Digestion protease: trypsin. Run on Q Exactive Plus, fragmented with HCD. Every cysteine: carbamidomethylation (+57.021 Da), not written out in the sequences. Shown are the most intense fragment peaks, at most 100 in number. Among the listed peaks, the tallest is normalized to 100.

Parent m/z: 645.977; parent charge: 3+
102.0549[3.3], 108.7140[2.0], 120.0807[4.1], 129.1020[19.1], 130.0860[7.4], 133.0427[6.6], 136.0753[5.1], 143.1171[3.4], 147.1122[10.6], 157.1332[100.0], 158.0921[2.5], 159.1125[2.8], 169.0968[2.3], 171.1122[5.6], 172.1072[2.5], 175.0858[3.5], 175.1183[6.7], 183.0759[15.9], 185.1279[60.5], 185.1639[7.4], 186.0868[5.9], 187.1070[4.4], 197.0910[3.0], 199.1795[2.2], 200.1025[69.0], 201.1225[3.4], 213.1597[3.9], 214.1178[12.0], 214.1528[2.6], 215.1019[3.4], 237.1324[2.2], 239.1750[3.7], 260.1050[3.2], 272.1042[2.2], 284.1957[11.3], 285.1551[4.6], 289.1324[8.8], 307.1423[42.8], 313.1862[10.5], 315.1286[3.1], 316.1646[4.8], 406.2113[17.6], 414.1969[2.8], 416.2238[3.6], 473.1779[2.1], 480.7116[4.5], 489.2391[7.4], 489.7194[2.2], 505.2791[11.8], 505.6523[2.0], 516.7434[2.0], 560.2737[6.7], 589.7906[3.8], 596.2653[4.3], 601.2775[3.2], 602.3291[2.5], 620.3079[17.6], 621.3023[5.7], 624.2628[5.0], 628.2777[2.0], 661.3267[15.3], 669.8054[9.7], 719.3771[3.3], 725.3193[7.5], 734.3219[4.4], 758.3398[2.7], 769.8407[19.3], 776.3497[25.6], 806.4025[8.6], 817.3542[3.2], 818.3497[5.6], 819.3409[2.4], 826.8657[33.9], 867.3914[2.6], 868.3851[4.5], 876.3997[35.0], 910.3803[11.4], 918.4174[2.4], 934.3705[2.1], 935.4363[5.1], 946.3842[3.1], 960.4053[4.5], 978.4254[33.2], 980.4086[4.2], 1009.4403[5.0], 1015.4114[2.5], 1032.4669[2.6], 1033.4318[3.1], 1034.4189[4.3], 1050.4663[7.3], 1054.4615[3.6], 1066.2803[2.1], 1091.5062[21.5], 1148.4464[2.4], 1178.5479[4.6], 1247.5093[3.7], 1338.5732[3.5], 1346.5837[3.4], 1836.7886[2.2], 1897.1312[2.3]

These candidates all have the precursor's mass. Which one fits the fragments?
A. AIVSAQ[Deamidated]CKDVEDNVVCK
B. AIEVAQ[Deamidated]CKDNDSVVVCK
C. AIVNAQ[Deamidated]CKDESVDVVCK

Option C. For the b and y ions, the match counts are 8 for A, 7 for B and 18 for C.

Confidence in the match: very strong, 98%
Peak assignments:
mz,ion
102.0549,immonium E
129.1020,y1-H2O
130.0860,y1-NH3
133.0427,immonium C(cam)
147.1122,y1
157.1332,a2
158.0921,int NA-CO
159.1125,int SV-CO
169.0968,int SV-H2O
185.1279,b2
185.1639,int IV-CO
186.0868,int NA
187.1070,int SV
213.1597,int IV
214.1178,int VN
215.1019,int VD
260.1050,int VC
284.1957,b3
285.1551,int VNA
289.1324,y2-H2O
307.1423,y2
315.1286,int NAQ[Deamidated]
406.2113,y3
414.1969,int VNAQ[Deamidated]
505.2791,y4
516.7434,y9-H2O++
589.7906,y10++
620.3079,y5
669.8054,y11++
719.3771,y6
725.3193,y12-H2O++
734.3219,y12++
758.3398,b7
769.8407,y13++
806.4025,y7
818.3497,y14-NH3++
826.8657,y14++
867.3914,y15-H2O++
876.3997,y15++
918.4174,y8-NH3
935.4363,y8
1032.4669,y9-H2O
1033.4318,y9-NH3
1050.4663,y9